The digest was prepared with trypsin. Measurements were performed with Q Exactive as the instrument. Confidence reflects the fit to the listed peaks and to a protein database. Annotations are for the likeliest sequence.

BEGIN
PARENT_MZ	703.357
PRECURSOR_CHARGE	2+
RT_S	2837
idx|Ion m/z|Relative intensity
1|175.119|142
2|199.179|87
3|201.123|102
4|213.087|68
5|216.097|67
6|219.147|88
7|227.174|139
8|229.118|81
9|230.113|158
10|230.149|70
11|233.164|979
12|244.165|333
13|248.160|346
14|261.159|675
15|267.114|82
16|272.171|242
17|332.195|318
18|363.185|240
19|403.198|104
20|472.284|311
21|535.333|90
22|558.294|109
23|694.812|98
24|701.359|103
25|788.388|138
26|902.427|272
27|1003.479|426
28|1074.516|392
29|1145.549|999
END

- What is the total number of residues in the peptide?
  13 residues.

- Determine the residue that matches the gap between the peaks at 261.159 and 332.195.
  The step is 71.036; alanine (A) has residue mass 71.037 and matches it.

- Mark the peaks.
  175.119 y1 +R
272.171 y2 +P
472.284 y4 +TV
701.359 y6 +ND
788.388 y7 +S
902.427 y8 +N
1003.479 y9 +T
1074.516 y10 +A
1145.549 y11 +A
261.159 b2 +FI
332.195 b3 +A
233.164 a2
201.123 internal-TV
216.097 internal-TN

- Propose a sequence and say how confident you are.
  {"FIAATNSNDTVPR": 0.99}

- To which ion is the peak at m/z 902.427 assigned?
  At m/z 902.427: y8, corresponding to the last 8 residues (NSNDTVPR), charge 1+.

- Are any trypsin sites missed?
  None present.

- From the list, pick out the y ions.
  y1, y2, y4, y6, y7, y8, y9, y10 and y11.

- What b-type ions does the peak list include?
  b2 and b3.